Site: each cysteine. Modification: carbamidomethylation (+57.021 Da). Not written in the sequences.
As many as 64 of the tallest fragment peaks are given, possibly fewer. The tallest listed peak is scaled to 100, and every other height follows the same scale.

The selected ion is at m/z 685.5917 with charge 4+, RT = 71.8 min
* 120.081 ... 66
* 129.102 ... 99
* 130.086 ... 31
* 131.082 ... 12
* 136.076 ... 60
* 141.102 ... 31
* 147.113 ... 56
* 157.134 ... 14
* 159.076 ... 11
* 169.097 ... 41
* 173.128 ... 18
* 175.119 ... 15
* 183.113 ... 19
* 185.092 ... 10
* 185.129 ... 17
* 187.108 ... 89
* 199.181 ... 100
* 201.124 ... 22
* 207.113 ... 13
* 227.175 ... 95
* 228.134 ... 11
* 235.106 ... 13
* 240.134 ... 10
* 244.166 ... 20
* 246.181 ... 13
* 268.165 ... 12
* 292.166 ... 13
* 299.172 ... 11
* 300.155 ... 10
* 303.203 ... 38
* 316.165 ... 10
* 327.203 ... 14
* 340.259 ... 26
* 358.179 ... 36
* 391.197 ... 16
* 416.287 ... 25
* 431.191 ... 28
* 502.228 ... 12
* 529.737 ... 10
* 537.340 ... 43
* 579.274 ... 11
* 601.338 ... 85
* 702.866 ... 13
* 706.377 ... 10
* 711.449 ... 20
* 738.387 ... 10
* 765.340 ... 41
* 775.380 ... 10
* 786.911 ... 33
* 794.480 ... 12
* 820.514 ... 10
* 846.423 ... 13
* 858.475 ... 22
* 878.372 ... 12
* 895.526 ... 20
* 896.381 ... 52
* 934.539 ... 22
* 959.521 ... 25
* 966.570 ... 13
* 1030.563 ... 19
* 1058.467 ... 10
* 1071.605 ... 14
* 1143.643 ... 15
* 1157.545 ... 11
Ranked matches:
- KYEGTEGMISAPAFDAHNGTFVIGVK (99%)
Mods: none; Chemical formula: C123H187N31O38S; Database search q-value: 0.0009; Neutral mass: 2738.338 Da; Termini: one end was not made by the enzyme; Order not fixed by the main ion series: K1-Y2, E3-T5, E6-G7, I9-A11, F14-A16, N18-V22
Identified fragments:
imm F: 120.081
y1-18: 129.102
y1-17: 130.086
imm Y: 136.076
y1: 147.113
int. APA: 240.134
y2: 246.181
b2: 292.166
y3: 303.203
int. PAF: 316.165
y4: 416.287
int. PAFD: 431.191
int. PAFDA: 502.228
b5: 579.274
y13^2: 702.866
y14^2: 738.387
b7: 765.340
y15^2: 786.911
b8-18: 878.372
b8: 896.381
y9: 934.539
y10: 1071.605

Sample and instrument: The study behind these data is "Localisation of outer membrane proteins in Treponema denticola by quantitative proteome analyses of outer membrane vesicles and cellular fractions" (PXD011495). Sampled organism(s): Treponema denticola ATCC 35405. Sample conditions: strain: ATCC 35405. Protease: trypsin. Data were collected on Q Exactive.